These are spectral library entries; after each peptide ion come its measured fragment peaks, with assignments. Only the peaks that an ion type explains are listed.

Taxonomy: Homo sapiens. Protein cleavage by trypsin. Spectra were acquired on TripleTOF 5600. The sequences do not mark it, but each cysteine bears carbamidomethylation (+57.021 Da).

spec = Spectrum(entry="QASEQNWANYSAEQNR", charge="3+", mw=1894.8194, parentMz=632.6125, msms=[(136.077, 221, "immonium Y"), (159.090, 541, "immonium W"), (175.120, 264, "y1"), (200.104, 150, "b2"), (272.132, 150, "y2-17"), (398.166, 177, "b4-18"), (417.223, 234, "y3"), (546.273, 251, "y4"), (617.301, 530, "y5"), (641.260, 303, "b6-17"), (658.273, 361, "b6"), (686.330, 220, "y6-18"), (704.325, 806, "y6"), (827.341, 232, "b7-17"), (964.430, 180, "y8-17"), (981.449, 999, "y8"), (1029.438, 169, "b9"), (1035.436, 331, "y9-17"), (1052.492, 379, "y9")])
Certainty: 99%

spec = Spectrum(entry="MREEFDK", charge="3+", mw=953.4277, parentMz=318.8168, msms=[(84.080, 123, "immonium K-17"), (104.052, 235, "immonium M"), (120.080, 179, "immonium F"), (129.101, 207, "y1-18"), (130.087, 95, "y1-17"), (147.112, 238, "y1"), (245.115, 71, "y2-17"), (262.139, 487, "y2"), (271.122, 143, "b2-17"), (273.621, 127, "b4^2"), (288.150, 159, "b2"), (312.811, 282, "parent-18^3"), (403.200, 238, "y6-18^2"), (409.209, 628, "y3"), (412.204, 999, "y6^2"), (417.194, 413, "b3"), (538.240, 74, "y4"), (546.229, 298, "b4"), (649.294, 63, "y5-18"), (667.284, 104, "y5")])
Certainty: 99%

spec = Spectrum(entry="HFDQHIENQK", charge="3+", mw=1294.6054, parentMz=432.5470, msms=[(110.070, 999, "immonium H"), (129.101, 621, "y1-18"), (147.113, 321, "y1"), (285.134, 373, "b2"), (333.143, 377, "b5^2"), (382.152, 488, "b3-18"), (400.159, 581, "b3"), (439.734, 614, "y7-18^2"), (440.222, 386, "y7-17^2"), (454.204, 309, "b7^2"), (500.222, 343, "a4"), (511.221, 340, "b8^2"), (518.259, 849, "y4"), (528.218, 618, "b4"), (579.781, 275, "y9^2"), (631.344, 649, "y5"), (637.286, 426, "a5"), (665.281, 889, "b5")])
Certainty: 90%

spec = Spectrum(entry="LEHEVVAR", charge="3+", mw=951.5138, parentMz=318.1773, msms=[(86.096, 877, "immonium L/I"), (110.070, 478, "immonium H"), (175.120, 213, "y1"), (229.131, 182, "y2-17"), (246.155, 823, "y2"), (345.229, 866, "y3"), (355.701, 389, "y6^2"), (378.140, 341, "int(EHE-18)"), (396.155, 213, "int(EHE)"), (411.213, 999, "y7-18^2"), (420.220, 711, "y7^2"), (481.240, 226, "a4"), (509.240, 256, "b4"), (573.332, 750, "y5"), (608.314, 523, "b5"), (710.385, 86, "y6")])
Certainty: 99%